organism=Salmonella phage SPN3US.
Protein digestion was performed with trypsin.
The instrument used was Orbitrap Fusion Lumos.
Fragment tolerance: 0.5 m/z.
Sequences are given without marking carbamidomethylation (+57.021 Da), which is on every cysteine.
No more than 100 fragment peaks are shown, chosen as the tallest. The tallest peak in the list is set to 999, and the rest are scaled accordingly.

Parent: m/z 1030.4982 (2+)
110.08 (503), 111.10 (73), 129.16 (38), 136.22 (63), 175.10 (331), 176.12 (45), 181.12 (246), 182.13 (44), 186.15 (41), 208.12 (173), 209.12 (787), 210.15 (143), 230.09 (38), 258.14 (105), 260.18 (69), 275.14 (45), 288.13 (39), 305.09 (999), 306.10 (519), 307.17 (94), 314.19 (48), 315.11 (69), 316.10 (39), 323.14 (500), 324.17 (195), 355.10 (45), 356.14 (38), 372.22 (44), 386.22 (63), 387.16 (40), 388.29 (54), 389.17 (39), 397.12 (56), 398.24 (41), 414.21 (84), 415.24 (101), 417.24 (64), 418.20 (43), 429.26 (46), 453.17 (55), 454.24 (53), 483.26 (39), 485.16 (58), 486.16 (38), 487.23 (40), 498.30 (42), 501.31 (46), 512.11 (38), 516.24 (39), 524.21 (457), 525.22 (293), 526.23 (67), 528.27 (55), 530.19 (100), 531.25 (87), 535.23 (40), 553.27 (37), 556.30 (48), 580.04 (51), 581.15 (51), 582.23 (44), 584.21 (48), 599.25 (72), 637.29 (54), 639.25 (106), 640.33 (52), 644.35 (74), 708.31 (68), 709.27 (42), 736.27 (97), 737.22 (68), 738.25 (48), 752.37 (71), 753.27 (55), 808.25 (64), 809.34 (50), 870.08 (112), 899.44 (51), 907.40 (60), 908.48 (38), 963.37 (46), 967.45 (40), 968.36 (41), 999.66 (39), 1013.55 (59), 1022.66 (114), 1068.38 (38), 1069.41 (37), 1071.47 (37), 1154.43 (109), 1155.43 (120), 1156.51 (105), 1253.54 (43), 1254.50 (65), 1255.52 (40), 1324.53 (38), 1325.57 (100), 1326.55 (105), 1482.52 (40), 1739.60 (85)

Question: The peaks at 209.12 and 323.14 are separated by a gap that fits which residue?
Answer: The two peaks differ by 114.02; this matches asparagine (N), residue mass 114.04.

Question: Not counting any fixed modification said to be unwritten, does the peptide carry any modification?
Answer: None.

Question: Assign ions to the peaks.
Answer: y1 175.10 | y3 453.17 | y4 524.21 | y5 639.25 | y6 752.37 | y10 1154.43 | y11 1253.54 | b2 209.12 | b3 323.14 | b6 637.29 | b7 736.27 | b3-H2O 305.09 | a2 181.12 | a7 708.31 | y5 13C 640.33

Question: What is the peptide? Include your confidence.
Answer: HANPCGVAVSTTILDAYDR [99%]

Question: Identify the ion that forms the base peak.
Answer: At m/z 305.09: b3-H2O, corresponding to the first 3 residues (HAN), charge 1+ after loss of water.

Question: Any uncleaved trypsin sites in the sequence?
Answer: The peptide contains none.